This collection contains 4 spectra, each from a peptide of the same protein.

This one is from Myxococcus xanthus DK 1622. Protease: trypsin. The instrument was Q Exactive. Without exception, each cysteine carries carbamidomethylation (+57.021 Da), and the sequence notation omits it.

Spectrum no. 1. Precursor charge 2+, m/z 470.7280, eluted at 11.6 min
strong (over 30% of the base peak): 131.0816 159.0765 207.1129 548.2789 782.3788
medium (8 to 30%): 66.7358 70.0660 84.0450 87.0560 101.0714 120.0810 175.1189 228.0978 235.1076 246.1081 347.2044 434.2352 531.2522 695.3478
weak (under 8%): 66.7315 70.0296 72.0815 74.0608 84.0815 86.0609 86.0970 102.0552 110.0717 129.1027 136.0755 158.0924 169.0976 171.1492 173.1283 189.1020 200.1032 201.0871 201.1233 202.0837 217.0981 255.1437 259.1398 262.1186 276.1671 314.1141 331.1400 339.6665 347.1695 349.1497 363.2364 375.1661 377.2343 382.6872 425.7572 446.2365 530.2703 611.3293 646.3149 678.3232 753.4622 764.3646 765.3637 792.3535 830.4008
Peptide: SASFNSATR - 99%
Labelled peaks: 175.12 [y1 +R], 276.17 [y2 +T], 347.20 [y3 +A], 434.24 [y4 +S], 548.28 [y5 +N], 695.35 [y6 +F], 782.38 [y7 +S], 159.08 [b2 +SA], 246.11 [b3 +S], 158.09 [y1-NH3], 259.14 [y2-NH3], 530.27 [y5-H2O], 531.25 [y5-NH3], 678.32 [y6-NH3], 339.67 [y6-NH3 2+], 764.36 [y7-H2O], 382.69 [y7-H2O 2+], 228.10 [b3-H2O], 375.17 [b4-H2O], 131.08 [a2], 202.08 [NS internal], 207.11 [SF-CO internal], 217.10 [SF-H2O internal], 235.11 [SF internal], 262.12 [FN internal], 331.14 [SFN-H2O internal], 349.15 [SFN internal], 74.06 [imm T], 87.06 [imm N], 120.08 [imm F]

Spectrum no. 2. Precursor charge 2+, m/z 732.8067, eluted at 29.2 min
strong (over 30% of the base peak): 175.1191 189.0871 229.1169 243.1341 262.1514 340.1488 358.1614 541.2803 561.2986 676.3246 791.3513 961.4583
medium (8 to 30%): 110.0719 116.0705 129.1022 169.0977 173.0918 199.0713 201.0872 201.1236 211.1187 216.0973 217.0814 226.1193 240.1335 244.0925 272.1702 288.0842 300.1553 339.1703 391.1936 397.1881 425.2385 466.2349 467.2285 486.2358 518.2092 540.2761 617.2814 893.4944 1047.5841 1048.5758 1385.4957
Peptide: DTDGDGLDDGLESR - 99%
Labelled peaks: 175.12 [y1 +R], 262.15 [y2 +S], 391.19 [y3 +E], 561.30 [y5 +GL], 676.32 [y6 +D], 791.35 [y7 +D], 961.46 [y9 +GL], 217.08 [b2 +DT], 199.07 [b2-H2O], 189.09 [a2], 201.12 [LD-CO internal], 229.12 [LD internal], 243.13 [LE internal], 288.08 [DGD internal], 300.16 [GLE internal]

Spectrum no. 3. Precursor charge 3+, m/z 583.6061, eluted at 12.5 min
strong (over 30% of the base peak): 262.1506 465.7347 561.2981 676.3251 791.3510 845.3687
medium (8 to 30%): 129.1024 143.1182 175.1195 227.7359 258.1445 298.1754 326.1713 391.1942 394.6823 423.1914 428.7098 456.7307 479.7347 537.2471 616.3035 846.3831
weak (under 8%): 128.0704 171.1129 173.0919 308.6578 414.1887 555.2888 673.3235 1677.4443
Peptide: KRDTDGDGLDDGLESR - 99%
Labelled peaks: 175.12 [y1 +R], 262.15 [y2 +S], 391.19 [y3 +E], 561.30 [y5 +GL], 676.33 [y6 +D], 791.35 [y7 +D], 616.30 [b5], 308.66 [b5 2+], 673.32 [b6 +G], 394.68 [b7 2+ +D], 845.37 [b8 +G], 423.19 [b8 2+], 479.73 [b9 2+ +L], 537.25 [b10 2+ +D], 414.19 [b8-H2O 2+], 143.12 [GL-CO internal], 171.11 [GL internal]

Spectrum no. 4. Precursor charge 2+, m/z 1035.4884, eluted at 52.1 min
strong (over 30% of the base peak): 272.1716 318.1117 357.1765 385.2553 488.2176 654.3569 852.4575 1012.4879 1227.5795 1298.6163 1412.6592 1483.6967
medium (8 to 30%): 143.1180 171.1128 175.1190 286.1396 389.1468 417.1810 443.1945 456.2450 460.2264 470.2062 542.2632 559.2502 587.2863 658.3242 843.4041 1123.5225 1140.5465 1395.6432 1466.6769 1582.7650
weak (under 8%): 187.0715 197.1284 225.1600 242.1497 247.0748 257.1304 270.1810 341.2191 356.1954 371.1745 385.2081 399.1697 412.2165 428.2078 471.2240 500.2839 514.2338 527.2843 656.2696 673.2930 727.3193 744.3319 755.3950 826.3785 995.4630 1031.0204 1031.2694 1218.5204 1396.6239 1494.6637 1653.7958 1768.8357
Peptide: VAMDAVANASQCPTPGDLPR - 99%
Labelled peaks: 175.12 [y1 +R], 272.17 [y2 +P], 385.26 [y3 +L], 500.28 [y4 +D], 654.36 [y6 +PG], 852.46 [y8 +PT], 1012.49 [y9 +C], 1140.55 [y10 +Q], 1227.58 [y11 +S], 1298.62 [y12 +A], 1412.66 [y13 +N], 1483.70 [y14 +A], 1582.77 [y15 +V], 1653.80 [y16 +A], 1768.84 [y17 +D], 171.11 [b2 +VA], 417.18 [b4 +MD], 488.22 [b5 +A], 587.29 [b6 +V], 658.32 [b7 +A], 843.40 [b9 +NA], 1218.52 [b12 +SQC], 995.46 [y9-NH3], 1123.52 [y10-NH3], 1395.64 [y13-NH3], 1466.68 [y14-NH3], 399.17 [b4-H2O], 470.21 [b5-H2O], 826.38 [b9-NH3], 143.12 [a2], 460.23 [a5], 187.07 [DA internal], 242.15 [AVA internal], 247.07 [MD internal], 286.14 [DAV internal], 318.11 [AMD internal], 356.20 [AVAN internal], 357.18 [DAVA internal], 389.15 [AMDA internal]

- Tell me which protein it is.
  Lipoprotein (MXAN_0962, Q1DDQ0).

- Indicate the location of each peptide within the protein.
  KRDTDGDGLDDGLESR (209-224), DTDGDGLDDGLESR (211-224), SASFNSATR (520-528), VAMDAVANASQCPTPGDLPR (914-933).

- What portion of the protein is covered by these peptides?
  Residues covered: 45; residues in the protein: 1130; coverage: 4%.